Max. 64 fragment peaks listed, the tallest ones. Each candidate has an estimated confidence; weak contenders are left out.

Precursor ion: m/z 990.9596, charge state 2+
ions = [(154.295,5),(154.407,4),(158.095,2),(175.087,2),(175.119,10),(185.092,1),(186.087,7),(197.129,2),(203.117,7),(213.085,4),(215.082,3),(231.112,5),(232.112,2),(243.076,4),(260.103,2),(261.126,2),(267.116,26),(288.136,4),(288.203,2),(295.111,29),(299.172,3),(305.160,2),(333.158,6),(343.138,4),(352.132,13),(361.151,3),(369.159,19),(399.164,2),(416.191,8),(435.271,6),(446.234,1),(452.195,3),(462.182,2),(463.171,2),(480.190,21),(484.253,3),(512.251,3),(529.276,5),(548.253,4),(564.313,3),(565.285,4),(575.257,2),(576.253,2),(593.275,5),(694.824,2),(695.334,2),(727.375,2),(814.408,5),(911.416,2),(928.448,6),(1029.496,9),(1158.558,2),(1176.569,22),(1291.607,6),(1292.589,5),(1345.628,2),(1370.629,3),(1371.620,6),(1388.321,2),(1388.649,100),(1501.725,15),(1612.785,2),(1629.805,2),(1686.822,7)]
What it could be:
1) M[Oxidation]FGQLPDFTNSYEFLR	0.99
Mods: oxidation on M1
Formula: C91H129N21O27S
Calculated mass: 1979.9087 Da
Mass error: -2.1 ppm
Matched intensity: 77%
Bonds covered: 13 of 15
Protein's organism: Cupriavidus metallidurans
Observed mass: 1979.905 Da
Order taken from the database: M1-F2, P6-D7
Peak annotations:
- y_11, 1388.649
- b_2, 295.111
- a_2, 267.116
- y_9, 1176.569
- b_4, 480.190
- y_12, 1501.725
- b_3, 352.132
- y_1, 175.119
- y_8, 1029.496
- b_4-CH4SO, 416.191
- GQ internal, 186.087
- y_14, 1686.822
- FGQ internal, 333.158
- y_3, 435.271
- y_7, 928.448
- y_11-NH3, 1371.620
- b_2-CH4SO, 231.112
- b_5-CH4SO, 529.276
- b_5, 593.275
- y_6, 814.408
- PD internal, 213.085
- b_3-CH4SO, 288.136
- y_4, 564.313
- GQL internal, 299.172
- a_4, 452.195
- y_11-H2O, 1370.629
- y_5, 727.375
- y_1-NH3, 158.095
- b_5-NH3, 576.253
- y_11(2+), 694.824
- b_4-H2O, 462.182
- y_7-NH3, 911.416
- y_2, 288.203
- y_9-H2O, 1158.558
- PD-CO internal, 185.092

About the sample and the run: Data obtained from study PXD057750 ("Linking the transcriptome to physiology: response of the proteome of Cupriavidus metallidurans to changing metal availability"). The sample under study is from Cupriavidus metallidurans CH34. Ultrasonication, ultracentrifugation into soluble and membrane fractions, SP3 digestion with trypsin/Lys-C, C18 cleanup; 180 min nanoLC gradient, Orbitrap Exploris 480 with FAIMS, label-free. Experimental condition: medium: Tris-buffered mineral salt medium with sodium gluconate. Digestion was done with trypsin. Instrument and fragmentation method: Orbitrap Exploris 480, HCD.